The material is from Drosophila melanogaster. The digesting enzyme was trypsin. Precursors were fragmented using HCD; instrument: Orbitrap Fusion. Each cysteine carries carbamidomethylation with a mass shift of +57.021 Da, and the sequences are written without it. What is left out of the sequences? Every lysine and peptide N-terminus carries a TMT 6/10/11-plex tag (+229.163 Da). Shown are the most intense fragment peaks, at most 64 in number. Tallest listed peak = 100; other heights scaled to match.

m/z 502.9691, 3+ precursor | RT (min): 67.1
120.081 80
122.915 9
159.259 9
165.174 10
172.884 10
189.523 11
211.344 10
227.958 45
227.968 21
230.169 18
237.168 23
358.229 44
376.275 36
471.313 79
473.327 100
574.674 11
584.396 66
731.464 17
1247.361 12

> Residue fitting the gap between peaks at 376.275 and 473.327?
A gap of 97.052 fits proline (P), residue mass 97.053.

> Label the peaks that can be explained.
* 376.275 = y1
* 473.327 = y2
* 237.168 = y2++
* 358.229 = b1
* 471.313 = b2
* 584.396 = b3
* 731.464 = b4
* 120.081 = immonium F
* 230.169 = intact tag

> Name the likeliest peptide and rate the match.
1) QLLFSTDPK [99%]

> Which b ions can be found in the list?
b1, b2, b3 and b4.

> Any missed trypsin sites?
Missed sites: 0.